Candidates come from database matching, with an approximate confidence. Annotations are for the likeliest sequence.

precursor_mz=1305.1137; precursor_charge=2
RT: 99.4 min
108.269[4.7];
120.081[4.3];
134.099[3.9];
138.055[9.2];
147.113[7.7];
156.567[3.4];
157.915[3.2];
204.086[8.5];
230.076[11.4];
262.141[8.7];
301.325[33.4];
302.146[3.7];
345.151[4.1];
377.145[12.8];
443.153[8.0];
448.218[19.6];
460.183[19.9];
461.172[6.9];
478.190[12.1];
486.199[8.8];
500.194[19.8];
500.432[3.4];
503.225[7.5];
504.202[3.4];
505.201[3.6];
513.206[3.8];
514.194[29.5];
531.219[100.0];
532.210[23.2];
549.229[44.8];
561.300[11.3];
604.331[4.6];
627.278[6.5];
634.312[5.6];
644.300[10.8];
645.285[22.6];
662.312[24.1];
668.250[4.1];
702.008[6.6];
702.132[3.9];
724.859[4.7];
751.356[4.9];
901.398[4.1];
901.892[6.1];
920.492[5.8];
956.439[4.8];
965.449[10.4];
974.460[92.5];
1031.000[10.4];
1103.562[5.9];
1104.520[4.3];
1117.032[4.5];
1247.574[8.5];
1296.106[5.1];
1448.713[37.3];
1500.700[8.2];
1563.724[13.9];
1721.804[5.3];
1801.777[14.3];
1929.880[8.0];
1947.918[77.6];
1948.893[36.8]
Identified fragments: 147.113 -> y1 +K | 262.141 -> y2 +D | 448.218 -> y3 +W | 561.300 -> y4 +I | 1448.713 -> y12 | 724.859 -> y12++ | 1563.724 -> y13 +N(deam) | 1721.804 -> y15 +GT | 1947.918 -> y17 +PE | 974.460 -> y17++ | 1031.000 -> y18++ +I | 1117.032 -> y20++ +TA | 230.076 -> b2 +DN | 377.145 -> b3 +F | 478.190 -> b4 +T | 549.229 -> b5 +A | 662.312 -> b6 +I | 1929.880 -> y17-H2O | 965.449 -> y17-H2O++ | 460.183 -> b4-H2O | 461.172 -> b4-NH3 | 531.219 -> b5-H2O | 532.210 -> b5-NH3 | 644.300 -> b6-H2O | 645.285 -> b6-NH3 | 1296.106 -> precursor-H2O++ | 500.194 -> int(PEGTN(deam)) | 120.081 -> immonium F
Peptide call: DNFTAIPEGTN(deam)GVEERMSVIWDK (0.99)
PTMs: deamidation on N11
Molecular formula: C113H173N29O40S
Calculated monoisotopic mass: 2608.2115 Da
Mass error: +0.5 ppm
Share of listed intensity explained: 69%
Bonds covered: 12 of 22
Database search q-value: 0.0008
Protein's organism: Mus musculus
Measured neutral mass: 2608.213 Da
Order not shown by the fragments: D1-N2, P7-E8, G9-T10, G12-V19

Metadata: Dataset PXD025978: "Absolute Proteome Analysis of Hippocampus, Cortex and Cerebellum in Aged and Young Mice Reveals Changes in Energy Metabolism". Biological source: Mus musculus. Recorded for this sample: strain: C57BL/10J; extract: SDS lysate, MED FASP LysC and trypsin digest. enzyme=trypsin. Instrument: Q Exactive HF; fragmentation: HCD.